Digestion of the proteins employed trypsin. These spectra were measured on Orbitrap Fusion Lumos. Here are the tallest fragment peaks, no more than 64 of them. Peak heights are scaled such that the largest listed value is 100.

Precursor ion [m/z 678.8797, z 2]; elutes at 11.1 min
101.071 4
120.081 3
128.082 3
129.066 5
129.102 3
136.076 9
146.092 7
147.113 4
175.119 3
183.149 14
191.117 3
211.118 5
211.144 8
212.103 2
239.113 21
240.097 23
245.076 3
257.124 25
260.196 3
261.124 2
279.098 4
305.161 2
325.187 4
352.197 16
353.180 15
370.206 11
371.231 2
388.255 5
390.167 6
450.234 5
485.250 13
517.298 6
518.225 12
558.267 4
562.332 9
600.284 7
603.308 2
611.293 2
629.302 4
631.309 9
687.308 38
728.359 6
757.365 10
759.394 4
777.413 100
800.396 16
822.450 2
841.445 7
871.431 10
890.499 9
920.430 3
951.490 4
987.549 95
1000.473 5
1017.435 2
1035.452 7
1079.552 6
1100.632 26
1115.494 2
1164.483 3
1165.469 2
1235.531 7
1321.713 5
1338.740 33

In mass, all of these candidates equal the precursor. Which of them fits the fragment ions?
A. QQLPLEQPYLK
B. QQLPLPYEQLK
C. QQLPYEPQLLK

B
Count of matched b and y ions: 8 for A, 10 for B and 7 for C.

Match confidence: confident, 99%
Ions assigned: 101.071 = a(1) | 129.102 = y(1)-H2O | 136.076 = imm Y | 147.113 = y(1) | 183.149 = int. LP-CO | 211.144 = int. LP | 239.113 = b(2)-H2O | 240.097 = b(2)-NH3 | 257.124 = b(2) | 260.196 = y(2) | 261.124 = int. PY | 352.197 = b(3)-H2O | 353.180 = b(3)-NH3 | 370.206 = b(3) | 371.231 = y(3)-NH3 | 388.255 = y(3) | 390.167 = int. PYE | 450.234 = b(4)-NH3 | 517.298 = y(4) | 518.225 = int. PYEQ | 562.332 = b(5)-H2O | 631.309 = int. PYEQL | 728.359 = int. PLPYEQ | 777.413 = y(6) | 822.450 = b(7)-H2O | 890.499 = y(7) | 951.490 = b(8)-H2O | 987.549 = y(8) | 1079.552 = b(9)-H2O | 1100.632 = y(9)